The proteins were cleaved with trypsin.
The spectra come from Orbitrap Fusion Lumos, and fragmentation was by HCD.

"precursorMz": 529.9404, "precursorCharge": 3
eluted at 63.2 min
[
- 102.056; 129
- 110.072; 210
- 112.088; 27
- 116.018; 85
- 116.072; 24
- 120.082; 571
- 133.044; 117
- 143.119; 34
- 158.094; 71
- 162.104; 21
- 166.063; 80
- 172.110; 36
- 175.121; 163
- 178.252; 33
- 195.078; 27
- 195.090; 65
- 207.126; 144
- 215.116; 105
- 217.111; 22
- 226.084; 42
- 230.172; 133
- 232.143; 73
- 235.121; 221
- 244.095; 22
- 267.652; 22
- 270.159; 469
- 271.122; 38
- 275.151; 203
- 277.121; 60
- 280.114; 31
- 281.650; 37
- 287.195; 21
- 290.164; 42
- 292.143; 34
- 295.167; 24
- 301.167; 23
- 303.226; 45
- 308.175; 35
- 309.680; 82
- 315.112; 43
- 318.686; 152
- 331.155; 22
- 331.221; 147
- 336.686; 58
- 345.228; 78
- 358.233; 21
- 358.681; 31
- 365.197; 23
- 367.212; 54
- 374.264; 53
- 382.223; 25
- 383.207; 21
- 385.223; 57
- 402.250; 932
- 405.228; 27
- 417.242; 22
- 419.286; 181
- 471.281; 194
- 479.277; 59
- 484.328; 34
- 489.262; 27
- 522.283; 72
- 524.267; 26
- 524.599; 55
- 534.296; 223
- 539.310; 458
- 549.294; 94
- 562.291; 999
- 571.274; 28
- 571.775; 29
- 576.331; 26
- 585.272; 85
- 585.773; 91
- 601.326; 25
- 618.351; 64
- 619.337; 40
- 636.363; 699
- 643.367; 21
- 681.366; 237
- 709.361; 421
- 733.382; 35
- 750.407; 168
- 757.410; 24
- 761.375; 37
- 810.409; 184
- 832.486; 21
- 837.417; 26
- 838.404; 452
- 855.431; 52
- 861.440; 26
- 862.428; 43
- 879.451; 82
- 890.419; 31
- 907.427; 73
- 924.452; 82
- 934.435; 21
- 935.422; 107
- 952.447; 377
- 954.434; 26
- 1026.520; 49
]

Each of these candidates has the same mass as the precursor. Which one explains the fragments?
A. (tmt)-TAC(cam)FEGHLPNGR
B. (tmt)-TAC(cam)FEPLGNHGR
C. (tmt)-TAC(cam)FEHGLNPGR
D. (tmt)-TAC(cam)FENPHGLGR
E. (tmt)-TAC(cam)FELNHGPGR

D ((tmt)-TAC(cam)FENPHGLGR).

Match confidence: high, 99%
Annotated peaks:
  562.29 b3
  402.25 y4
  636.36 y6
  120.08 immonium F
  270.16 y5^2+
  539.31 y5
  838.40 b5
  709.36 b4
  952.45 b6
  681.37 a4
  534.30 a3
  235.12 int(PH)
  110.07 immonium H
  810.41 a5
  750.41 y7
  175.12 y1
  318.69 y6^2+
  331.22 b1
  207.13 int(PH-CO)
  230.17 intact tag
  102.06 immonium E
  133.04 immonium C(cam)
  935.42 b6-NH3
  215.12 y2-NH3
  585.77 b8-NH3^2+ isotope
  585.27 b8-NH3^2+
  879.45 y8
  924.45 a6
  345.23 y3
  232.14 y2
  522.28 y5-NH3
  158.09 y1-NH3
  195.09 int(HG)
  277.12 int(FE)
  385.22 y4-NH3
  374.26 a2
  1026.52 y9
  303.23 a1
  862.43 y8-NH3
  226.08 int(EN-H2O)
  619.34 y6-NH3
  733.38 y7-NH3
  308.18 int(HGL)
  292.14 int(PHG)
  112.09 immonium R-NH3
  405.23 int(PHGL)
  861.44 y8-H2O
  524.27 prec-NH3^3+
  365.20 int(HGLG)
  244.10 int(EN)
  934.44 b6-H2O